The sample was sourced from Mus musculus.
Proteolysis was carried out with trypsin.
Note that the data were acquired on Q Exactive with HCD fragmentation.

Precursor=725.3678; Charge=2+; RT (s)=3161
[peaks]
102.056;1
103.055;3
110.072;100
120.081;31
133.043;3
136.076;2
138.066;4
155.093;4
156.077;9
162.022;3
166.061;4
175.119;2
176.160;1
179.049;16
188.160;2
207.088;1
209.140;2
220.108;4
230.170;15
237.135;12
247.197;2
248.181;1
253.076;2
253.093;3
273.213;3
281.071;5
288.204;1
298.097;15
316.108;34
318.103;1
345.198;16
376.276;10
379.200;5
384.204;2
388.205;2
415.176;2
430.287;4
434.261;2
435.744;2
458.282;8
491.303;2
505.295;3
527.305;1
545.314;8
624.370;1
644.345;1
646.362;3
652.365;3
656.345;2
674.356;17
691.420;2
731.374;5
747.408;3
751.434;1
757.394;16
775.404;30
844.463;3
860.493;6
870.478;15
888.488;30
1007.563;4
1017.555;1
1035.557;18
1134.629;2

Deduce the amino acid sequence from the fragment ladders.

The 2+ precursor ion, m/z 725.3678, has neutral mass 1448.721 Da.

With water plus a proton (19.018) as the starting point, the y ladder from the C-terminus reads:
y1 179.049: +160.031 = C(+57.02)
y2 316.108: +137.059 = H
y3 415.176: +99.068 = V
Last y ion to whole peptide (MH+): 1034.55 = a gap of unknown composition

b series, read from the N-terminus, beginning at a proton (1.007):
b1 345.198: +344.191 = D with the terminal +229.16
b2 458.282: +113.084 = L/I
b3 545.314: +87.032 = S
b4 674.356: +129.042 = E
b5 775.404: +101.048 = T
b6 888.488: +113.084 = L/I
b7 1035.557: +147.069 = F
b8 1134.629: +99.072 = V
How far from the last b ion to MH+ minus water? 297.09 = a gap that could be C(+57.02) + H

Match = [TMT6plex]-DISETLFVHC[Carbamidomethyl], mass (calc.) = 1448.717 Da. The masses do not tell L from I, so that choice is not read from the ladders.

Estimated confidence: firm, 99%
Annotated peaks: Imm-E at 102.056, Imm-H at 110.072, Imm-F at 120.081, Imm-C(cam) at 133.043, y1 at 179.049, internal-VH-28 at 209.140, intact tag at 230.170, internal-VH at 237.135, y2-18 at 298.097, y2 at 316.108, b1 at 345.198, internal-FVH at 384.204, y3 at 415.176, a2 at 430.287, b2 at 458.282, b3-18 at 527.305, b3 at 545.314, a4 at 646.362, b4-18 at 656.345, b4 at 674.356, a5 at 747.408, b5-18 at 757.394, b5 at 775.404, a6 at 860.493, b6-18 at 870.478, b6 at 888.488, a7 at 1007.563, b7-18 at 1017.555, b7 at 1035.557, b8 at 1134.629